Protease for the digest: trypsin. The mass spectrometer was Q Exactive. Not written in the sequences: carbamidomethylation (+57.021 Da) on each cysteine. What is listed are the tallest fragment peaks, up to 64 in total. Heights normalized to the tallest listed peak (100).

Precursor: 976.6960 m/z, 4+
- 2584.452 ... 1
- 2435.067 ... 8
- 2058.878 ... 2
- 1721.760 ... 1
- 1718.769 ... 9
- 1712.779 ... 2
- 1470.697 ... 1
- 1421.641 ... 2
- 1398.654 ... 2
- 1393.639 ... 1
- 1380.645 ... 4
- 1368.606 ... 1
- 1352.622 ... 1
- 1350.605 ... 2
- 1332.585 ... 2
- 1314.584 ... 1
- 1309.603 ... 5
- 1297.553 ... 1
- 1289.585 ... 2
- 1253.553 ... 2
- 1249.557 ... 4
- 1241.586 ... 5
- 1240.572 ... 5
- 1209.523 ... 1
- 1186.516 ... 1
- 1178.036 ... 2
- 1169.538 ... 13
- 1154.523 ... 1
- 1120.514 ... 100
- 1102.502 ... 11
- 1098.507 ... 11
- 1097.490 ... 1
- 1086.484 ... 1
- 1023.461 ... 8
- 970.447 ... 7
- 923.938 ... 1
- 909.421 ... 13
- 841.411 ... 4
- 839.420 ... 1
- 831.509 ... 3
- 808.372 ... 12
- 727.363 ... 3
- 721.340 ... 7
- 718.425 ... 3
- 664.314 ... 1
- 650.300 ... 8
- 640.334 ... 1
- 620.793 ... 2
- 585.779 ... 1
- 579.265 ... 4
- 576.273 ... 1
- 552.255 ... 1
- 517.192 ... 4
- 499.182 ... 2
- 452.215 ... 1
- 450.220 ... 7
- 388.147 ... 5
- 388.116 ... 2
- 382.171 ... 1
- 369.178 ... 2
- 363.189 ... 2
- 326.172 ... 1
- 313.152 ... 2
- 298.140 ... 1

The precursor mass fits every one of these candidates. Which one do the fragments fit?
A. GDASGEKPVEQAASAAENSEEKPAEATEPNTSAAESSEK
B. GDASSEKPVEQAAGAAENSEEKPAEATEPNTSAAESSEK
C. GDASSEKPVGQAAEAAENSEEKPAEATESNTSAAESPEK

A, which is GDASGEKPVEQAASAAENSEEKPAEATEPNTSAAESSEK. Matched ions (b and y): 28 for A, 19 for B and 11 for C.

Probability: 99%
Peak identities:
- 298.140: internal-PAE
- 313.152: internal-PNT
- 326.172: internal-PVE
- 363.189: y3
- 369.178: internal-PAEA
- 388.147: b5
- 450.220: y4
- 499.182: b6-H2O
- 517.192: b6
- 552.255: y11-NH3++
- 576.273: b12-H2O++
- 579.265: y5
- 620.793: b13++
- 650.300: y6
- 664.314: b14++
- 721.340: y7
- 808.372: y8
- 841.411: b9
- 909.421: y9
- 923.938: y18++
- 970.447: b10
- 1023.461: y10
- 1098.507: b11
- 1102.502: y11-H2O
- 1120.514: y11
- 1169.538: b12
- 1209.523: y23-NH3++
- 1240.572: b13
- 1249.557: y12
- 1253.553: y24++
- 1309.603: b14-H2O
- 1332.585: y26++
- 1350.605: y13
- 1380.645: b15-H2O
- 1398.654: b15
- 1421.641: y14
- 1712.779: b18
- 1718.769: y17
- 2435.067: y23